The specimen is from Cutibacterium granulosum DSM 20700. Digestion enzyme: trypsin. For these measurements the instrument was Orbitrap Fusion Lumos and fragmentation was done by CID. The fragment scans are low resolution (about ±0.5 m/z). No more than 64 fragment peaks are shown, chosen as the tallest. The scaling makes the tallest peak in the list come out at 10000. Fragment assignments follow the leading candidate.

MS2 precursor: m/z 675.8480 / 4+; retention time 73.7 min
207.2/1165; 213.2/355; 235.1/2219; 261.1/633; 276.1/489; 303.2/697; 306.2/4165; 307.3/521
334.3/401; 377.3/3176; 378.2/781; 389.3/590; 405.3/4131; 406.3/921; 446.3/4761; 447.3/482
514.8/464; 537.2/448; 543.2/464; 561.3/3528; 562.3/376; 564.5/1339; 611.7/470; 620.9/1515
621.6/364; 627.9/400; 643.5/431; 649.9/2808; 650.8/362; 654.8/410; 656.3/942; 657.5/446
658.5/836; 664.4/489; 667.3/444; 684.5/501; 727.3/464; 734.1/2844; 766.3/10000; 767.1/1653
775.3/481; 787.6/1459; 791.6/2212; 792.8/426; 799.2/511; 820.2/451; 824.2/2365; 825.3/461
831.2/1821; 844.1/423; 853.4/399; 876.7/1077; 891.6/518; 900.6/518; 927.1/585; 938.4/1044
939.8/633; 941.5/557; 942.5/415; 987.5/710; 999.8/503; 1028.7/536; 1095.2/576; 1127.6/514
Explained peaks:
775.3	y(12)++
824.2	y(13)++ +P
938.4	y(15)++ +DL
987.5	y(16)++ +V
734.1	y(18)+++ +PQ
766.3	y(19)+++ +P
235.1	b(2) +YA
306.2	b(3) +A
405.3	b(4) +V
727.3	b(7) +PPQ
941.5	b(9) +VD
207.2	a(2)
377.3	a(4)
406.3	b(4) isotope
942.5	b(9) isotope
Proposed sequence: YAAVPPQVDLPAMEHEIIDLWHR (confident)
PTMs: none | Calculated monoisotopic mass: 2699.3530 Da | Intensity explained: 45% | Bond coverage: 9 of 22 | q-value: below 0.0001 | Protein match: Isoleucine--tRNA ligase (ileS, A0A9X5LTS6) | Observed mass: 2699.363 Da | Residues whose order the peaks leave open: Y1-A2, P6-Q7, A12-R23